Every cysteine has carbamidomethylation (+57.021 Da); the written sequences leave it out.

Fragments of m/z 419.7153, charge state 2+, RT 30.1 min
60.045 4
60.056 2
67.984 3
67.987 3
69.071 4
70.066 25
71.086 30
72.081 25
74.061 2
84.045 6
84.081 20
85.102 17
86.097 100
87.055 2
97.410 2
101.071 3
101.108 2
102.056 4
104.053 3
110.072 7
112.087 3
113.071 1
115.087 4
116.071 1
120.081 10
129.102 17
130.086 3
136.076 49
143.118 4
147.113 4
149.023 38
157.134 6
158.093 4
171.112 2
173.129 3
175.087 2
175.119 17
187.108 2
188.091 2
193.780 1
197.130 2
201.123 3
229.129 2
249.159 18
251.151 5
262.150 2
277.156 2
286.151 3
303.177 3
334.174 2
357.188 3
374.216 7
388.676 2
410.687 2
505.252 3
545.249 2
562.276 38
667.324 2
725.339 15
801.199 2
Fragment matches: 175.119 y1 +R, 303.177 y3 +GA, 374.216 y4 +A, 505.252 y5 +M, 562.276 y6 +G, 725.339 y7 +Y, 277.156 b2 +IY, 334.174 b3 +G, 158.093 y1-NH3, 229.129 y2-NH3, 286.151 y3-NH3, 357.188 y4-NH3, 545.249 y6-NH3, 249.159 a2, 86.097 imm. L/I, 104.053 imm. M, 112.087 imm. R-NH3, 136.076 imm. Y
Candidate: IYGMAGAR, confident, 99%
Theoretical neutral mass: 837.4167 Da | Precursor error: -0.8 ppm | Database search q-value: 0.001

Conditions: The digestion used trypsin. Note that the data were acquired on Q Exactive with HCD fragmentation.